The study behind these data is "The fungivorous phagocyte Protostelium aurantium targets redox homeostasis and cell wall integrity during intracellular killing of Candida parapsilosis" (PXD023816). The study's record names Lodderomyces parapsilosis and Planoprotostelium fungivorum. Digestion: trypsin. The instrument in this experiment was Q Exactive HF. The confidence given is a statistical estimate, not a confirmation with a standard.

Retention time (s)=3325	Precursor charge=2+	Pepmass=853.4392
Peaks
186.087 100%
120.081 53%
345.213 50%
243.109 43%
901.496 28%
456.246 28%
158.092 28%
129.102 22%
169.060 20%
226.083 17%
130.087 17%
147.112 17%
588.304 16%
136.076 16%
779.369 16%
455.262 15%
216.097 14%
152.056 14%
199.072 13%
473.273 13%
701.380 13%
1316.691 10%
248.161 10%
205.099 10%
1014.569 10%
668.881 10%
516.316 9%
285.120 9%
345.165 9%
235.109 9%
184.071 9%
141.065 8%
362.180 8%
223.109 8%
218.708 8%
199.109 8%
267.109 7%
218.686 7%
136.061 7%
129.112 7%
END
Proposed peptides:
1) NAGFSSQLSLLDQPTK (0.99)
Monoisotopic mass: 1704.8683 Da; Matched intensity: 77%; Bond coverage: 11 of 15; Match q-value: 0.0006; Neutral mass: 1704.864 Da; Order taken from the database: N1-A2, S5-Q7, S9-L10
Peaks accounted for: imm F = 120.081, y1-H2O = 129.102, y1-NH3 = 130.087, y1 = 147.112, a2 = 158.092, b2-NH3 = 169.060, b2 = 186.087, int PT = 199.109, int GF = 205.099, int SQ = 216.097, b3-NH3 = 226.083, int FS = 235.109, b3 = 243.109, y2 = 248.161, y3 = 345.213, y4-H2O = 455.262, y4-NH3 = 456.246, y4 = 473.273, y5 = 588.304, y6 = 701.380, y8 = 901.496, y9 = 1014.569, y12 = 1316.691